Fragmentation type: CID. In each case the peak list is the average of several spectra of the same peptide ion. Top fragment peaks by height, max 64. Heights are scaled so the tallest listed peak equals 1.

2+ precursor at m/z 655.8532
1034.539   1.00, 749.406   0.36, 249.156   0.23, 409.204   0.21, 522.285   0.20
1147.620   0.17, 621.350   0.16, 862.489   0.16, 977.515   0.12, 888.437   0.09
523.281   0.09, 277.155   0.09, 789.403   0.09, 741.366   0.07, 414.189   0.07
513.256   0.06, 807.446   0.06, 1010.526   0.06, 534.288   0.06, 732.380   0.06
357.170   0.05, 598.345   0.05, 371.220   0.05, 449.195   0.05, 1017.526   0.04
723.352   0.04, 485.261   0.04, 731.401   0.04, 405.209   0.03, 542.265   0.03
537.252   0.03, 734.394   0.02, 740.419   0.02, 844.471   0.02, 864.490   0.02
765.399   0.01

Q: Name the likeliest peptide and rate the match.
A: YLGDIQVLDFK (confidence 99%)

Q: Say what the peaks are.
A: y3 409.204, y4 522.285, y5 621.350, y6 749.406, y7 862.489, y8 977.515, y9 1034.539, y10 1147.620, b2 277.155, b4 449.195, b7 789.403, b9 1017.526, y6-H2O 731.401, y6-NH3 732.380, y7-H2O 844.471, a2 249.156, int DIQ 357.170, int GDIQ 414.189, y4 isotope 523.281

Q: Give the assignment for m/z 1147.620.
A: The peak at m/z 1147.620 belongs to y10, i.e. the last 10 residues (LGDIQVLDFK), charge 1+.